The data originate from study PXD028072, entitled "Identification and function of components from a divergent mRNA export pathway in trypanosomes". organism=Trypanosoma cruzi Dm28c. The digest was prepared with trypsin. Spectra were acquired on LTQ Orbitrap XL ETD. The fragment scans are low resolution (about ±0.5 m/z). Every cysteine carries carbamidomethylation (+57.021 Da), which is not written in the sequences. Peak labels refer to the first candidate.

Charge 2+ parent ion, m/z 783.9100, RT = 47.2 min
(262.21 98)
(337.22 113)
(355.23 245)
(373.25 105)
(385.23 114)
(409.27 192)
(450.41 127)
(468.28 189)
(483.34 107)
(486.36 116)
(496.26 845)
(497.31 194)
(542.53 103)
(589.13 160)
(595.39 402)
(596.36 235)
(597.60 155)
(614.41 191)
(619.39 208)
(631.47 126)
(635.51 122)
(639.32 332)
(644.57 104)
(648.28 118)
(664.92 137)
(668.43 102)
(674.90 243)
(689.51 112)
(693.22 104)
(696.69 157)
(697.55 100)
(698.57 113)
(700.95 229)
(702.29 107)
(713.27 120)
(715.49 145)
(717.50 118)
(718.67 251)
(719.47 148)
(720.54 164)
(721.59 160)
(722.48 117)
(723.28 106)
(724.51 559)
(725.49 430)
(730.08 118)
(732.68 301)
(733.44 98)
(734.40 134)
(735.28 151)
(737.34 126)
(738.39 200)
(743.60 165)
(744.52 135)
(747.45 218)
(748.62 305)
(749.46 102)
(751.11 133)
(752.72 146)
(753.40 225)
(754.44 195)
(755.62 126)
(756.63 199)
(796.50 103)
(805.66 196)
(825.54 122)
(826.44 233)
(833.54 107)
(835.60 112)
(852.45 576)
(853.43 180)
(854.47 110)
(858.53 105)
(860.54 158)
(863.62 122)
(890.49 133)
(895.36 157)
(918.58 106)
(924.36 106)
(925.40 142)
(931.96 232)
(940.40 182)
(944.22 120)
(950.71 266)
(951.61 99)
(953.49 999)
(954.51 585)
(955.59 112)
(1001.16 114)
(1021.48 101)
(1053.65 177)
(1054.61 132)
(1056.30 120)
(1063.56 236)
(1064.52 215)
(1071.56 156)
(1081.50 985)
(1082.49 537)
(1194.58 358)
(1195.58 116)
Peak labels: y2+ (262.21), y3+ (409.27), y4+ (496.26), y5+ (595.39), y6+ (724.51), y7+ (852.45), y8+ (953.49), y9+ (1081.50), y10+ (1194.58), b4+ (373.25), b5+ (486.36), b6+ (614.41), b7+ (715.49), b10+ (1071.56), y9-H2O+ (1063.56), b4-H2O+ (355.23), b5-H2O+ (468.28), b8-NH3+ (826.44), y4+ M+1 (497.31), y7+ M+1 (853.43), y8+ M+1 (954.51), y9+ M+1 (1082.49), y10+ M+1 (1195.58)
Leading candidate: LSATLQTQEVSFSR (near certain)
Formula: C67H111N19O24
Mass error: +0.3 ppm
Backbone bonds with an ion: 9 of 13
Taxon: Trypanosoma cruzi
Observed mass: 1565.805 Da